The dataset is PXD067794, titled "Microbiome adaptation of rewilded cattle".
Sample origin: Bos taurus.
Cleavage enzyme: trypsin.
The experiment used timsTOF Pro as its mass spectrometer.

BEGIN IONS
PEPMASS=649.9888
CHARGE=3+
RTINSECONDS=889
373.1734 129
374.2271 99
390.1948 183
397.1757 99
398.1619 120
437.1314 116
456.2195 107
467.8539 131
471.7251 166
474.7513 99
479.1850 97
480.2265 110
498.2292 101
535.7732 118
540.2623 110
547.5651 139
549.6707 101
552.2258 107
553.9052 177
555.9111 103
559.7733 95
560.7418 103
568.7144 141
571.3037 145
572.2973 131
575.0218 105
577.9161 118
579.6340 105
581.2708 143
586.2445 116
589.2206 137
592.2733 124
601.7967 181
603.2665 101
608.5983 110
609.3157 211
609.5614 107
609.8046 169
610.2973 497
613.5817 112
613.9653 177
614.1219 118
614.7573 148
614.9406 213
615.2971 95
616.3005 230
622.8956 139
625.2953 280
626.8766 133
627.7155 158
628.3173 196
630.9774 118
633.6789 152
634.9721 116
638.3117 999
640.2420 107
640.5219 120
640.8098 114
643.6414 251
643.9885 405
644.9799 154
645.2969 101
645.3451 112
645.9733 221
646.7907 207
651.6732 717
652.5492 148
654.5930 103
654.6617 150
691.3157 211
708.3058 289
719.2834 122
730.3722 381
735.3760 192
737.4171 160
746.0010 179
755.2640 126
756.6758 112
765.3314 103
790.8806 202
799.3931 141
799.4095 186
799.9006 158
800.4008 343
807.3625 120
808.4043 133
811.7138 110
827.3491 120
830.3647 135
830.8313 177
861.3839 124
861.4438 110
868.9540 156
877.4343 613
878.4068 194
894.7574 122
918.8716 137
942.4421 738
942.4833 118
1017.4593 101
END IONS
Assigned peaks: 471.7251 -> y8++; 480.2265 -> b5+; 535.7732 -> y9++; 571.3037 -> y10++; 609.8046 -> b13++; 616.3005 -> y5-NH3+; 630.9774 -> y18+++; 643.9885 -> precursor-H2O+++; 708.3058 -> b8+; 730.3722 -> y6+; 790.8806 -> y15-NH3++; 799.3931 -> y15++; 799.9006 -> y15++ isotope; 807.3625 -> b9+; 861.3839 -> b10-NH3+; 877.4343 -> y17++; 878.4068 -> b10+; 942.4421 -> y8+
Peptide matches:
  GHGVEGGNVAKPDPEVTER, probable, 90%
Modified residues: none
Elemental formula: C81H130N26O30
Theoretical neutral mass: 1946.9446 Da
Precursor error: -0.0 ppm
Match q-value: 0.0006
Protein: Hemopexin (HPX, Q3SZV7)
Protein positions: 33-51
Peptide ends: one end was not made by the enzyme
Order taken from the database: G3-V4, G6-N8, P12-D13, P14-R19